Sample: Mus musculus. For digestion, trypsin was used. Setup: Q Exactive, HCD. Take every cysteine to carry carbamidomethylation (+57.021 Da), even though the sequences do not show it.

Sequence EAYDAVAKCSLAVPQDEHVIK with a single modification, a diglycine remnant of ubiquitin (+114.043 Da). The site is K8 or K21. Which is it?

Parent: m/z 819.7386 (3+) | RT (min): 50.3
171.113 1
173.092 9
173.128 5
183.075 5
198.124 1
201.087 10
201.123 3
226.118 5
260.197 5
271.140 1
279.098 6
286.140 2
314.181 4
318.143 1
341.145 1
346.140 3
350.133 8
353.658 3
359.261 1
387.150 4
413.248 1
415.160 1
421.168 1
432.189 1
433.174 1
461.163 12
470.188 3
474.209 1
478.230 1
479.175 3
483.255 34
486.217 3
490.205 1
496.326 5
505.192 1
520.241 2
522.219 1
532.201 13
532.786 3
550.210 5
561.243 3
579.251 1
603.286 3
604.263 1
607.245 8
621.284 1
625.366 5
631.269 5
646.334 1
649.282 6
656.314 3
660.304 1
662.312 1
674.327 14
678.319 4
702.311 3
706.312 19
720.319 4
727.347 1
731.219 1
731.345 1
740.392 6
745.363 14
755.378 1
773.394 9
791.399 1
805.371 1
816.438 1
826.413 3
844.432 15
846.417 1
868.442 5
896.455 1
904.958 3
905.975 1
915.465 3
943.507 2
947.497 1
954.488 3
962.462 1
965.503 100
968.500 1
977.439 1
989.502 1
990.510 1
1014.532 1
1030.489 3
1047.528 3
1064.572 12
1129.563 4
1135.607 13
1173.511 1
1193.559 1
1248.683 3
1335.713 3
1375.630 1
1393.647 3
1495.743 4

EAYDAVAK(gg)CSLAVPQDEHVIK, with K8 as the site. Take y8^2 at 483.255, y8 at 965.503 and y10 at 1135.607: this evidence fits K8 and not K21.

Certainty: 0.99
Annotation: 171.113 (internal-AV), 173.092 (a2), 173.128 (internal-SL-CO), 183.075 (b2-H2O), 198.124 (internal-PQ-CO), 201.087 (b2), 201.123 (internal-SL), 226.118 (internal-PQ), 260.197 (y2), 279.098 (internal-YD), 286.140 (internal-DAV), 314.181 (internal-AK(gg)), 341.145 (internal-PQD), 346.140 (b3-H2O), 350.133 (internal-AYD), 359.261 (y3), 413.248 (internal-VAK(gg)), 421.168 (internal-AYDA), 432.189 (internal-CSLA), 461.163 (b4-H2O), 470.188 (internal-PQDE), 474.209 (internal-AK(gg)C), 479.175 (b4), 483.255 (y8^2), 490.205 (internal-K(gg)CS), 496.326 (y4), 522.219 (a5), 532.201 (b5-H2O), 532.786 (y9^2), 550.210 (b5), 561.243 (internal-AK(gg)CS), 603.286 (internal-K(gg)CSL), 607.245 (internal-PQDEH), 621.284 (a6), 625.366 (y5), 631.269 (b6-H2O), 649.282 (b6), 702.311 (b7-H2O), 706.312 (internal-PQDEHV), 720.319 (b7), 740.392 (y6), 868.442 (y7), 896.455 (y15-NH3^2), 904.958 (y15^2), 947.497 (y8-H2O), 954.488 (y16^2), 962.462 (b8), 965.503 (y8), 1047.528 (y18^2), 1064.572 (y9), 1135.607 (y10), 1248.683 (y11), 1335.713 (y12), 1375.630 (b12-H2O), 1393.647 (b12), 1495.743 (y13)